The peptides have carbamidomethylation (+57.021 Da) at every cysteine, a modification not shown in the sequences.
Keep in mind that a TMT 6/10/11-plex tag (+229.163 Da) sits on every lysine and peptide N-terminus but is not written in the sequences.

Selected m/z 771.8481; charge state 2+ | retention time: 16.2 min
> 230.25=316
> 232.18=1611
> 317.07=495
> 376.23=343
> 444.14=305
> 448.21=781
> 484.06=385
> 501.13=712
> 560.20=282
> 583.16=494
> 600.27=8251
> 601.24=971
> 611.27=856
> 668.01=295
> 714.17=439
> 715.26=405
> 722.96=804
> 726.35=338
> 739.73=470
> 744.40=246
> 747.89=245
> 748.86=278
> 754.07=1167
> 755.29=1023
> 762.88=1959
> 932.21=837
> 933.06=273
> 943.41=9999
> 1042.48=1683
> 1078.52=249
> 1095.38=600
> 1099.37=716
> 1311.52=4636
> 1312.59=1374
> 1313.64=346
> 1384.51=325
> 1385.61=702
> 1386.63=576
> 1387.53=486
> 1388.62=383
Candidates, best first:
- SMYGCDVGPDGR 99%
PTMs: only the fixed ones; Molecular formula: C60[13C]4H100N17[15N]O22S2; Mass error: +0.7 ppm; Bond coverage: 7 of 11; Protein: HLA class I histocompatibility antigen, B alpha chain (HLA-B, P01889); Protein's organism: Homo sapiens; Observed mass: 1541.682 Da; Order taken from the database: G4-D6, P9-D10, G11-R12
Ions assigned:
232.18 y(2)
317.07 b(1)
444.14 y(4)
448.21 b(2)
484.06 y(5)-NH3
501.13 y(5)
600.27 y(6)
601.24 y(6) iso1
611.27 b(3)
762.88 precursor-H2O^2
932.21 y(9)
933.06 y(9) iso1
943.41 b(6)
1042.48 b(7)
1078.52 y(10)-NH3
1095.38 y(10)
1099.37 b(8)
1311.52 b(10)
1312.59 b(10) iso1

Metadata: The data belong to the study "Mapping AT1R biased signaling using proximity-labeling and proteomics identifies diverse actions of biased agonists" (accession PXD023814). The sample analysed here came from Homo sapiens. Recorded for this sample: material: cells (streptavidin-enriched proximity-labeled proteins); genotype: doxycycline-inducible AT1R-APEX overexpression; extract: biotin-streptavidin enrichment; method: TMT multiplexed labeling, Orbitrap. Enzyme: trypsin. The data were collected using CID fragmentation. Fragment tolerance: 0.5 m/z.